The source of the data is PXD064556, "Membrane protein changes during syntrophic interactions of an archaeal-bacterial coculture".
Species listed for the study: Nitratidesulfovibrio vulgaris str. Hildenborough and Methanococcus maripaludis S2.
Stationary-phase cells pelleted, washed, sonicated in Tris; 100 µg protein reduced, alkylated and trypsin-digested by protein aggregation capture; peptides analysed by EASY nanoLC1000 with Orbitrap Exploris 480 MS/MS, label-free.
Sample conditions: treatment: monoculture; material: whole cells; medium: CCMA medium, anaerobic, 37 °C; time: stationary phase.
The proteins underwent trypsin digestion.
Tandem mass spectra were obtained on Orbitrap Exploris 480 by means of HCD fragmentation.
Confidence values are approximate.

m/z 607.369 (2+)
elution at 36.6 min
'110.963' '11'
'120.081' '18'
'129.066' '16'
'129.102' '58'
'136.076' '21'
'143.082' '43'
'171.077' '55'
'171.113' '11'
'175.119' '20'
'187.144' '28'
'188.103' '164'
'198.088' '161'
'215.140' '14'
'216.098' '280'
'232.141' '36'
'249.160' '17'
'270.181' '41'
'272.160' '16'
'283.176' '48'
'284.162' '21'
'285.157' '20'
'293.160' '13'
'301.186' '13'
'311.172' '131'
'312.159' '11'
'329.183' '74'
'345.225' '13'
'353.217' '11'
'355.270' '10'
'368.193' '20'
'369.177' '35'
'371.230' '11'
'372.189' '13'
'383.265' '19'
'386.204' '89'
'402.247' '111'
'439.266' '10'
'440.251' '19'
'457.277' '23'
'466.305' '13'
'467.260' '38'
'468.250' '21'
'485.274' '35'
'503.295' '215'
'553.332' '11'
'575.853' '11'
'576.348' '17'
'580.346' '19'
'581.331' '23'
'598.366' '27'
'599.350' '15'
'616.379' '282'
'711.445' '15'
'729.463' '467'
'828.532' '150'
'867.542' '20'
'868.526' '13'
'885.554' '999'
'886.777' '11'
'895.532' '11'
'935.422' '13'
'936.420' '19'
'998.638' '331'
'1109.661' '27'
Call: NTIGVLLTGIGR
Confidence in the match: moderate
Other contenders: NTIGVILTGIGR, very low
Peak labels, assuming the first:
885.554  y9+
729.463  y7+
998.638  y10+
616.379  y6+
216.098  b2+
503.295  y5+
188.103  a2+
198.088  b2-H2O+
828.532  y8+
311.172  b3-H2O+
402.247  y4+
386.204  b4+
329.183  b3+
270.181  int(IGV)
467.260  b5-H2O+
232.141  y2+
369.177  b4-NH3+
485.274  b5+
187.144  int(TI-CO)
457.277  a5+
581.331  b6-NH3+
468.250  b5-NH3+
175.119  y1+
867.542  y9-H2O+
368.193  b4-H2O+
580.346  b6-H2O+
383.265  int(IGVL)
272.160  int(TIG)
711.445  b7+
599.350  y6-NH3+
215.140  int(TI)
868.526  y9-NH3+
301.186  a3+
345.225  y3+
171.113  int(IG)
312.159  b3-NH3+
371.230  int(TIGV)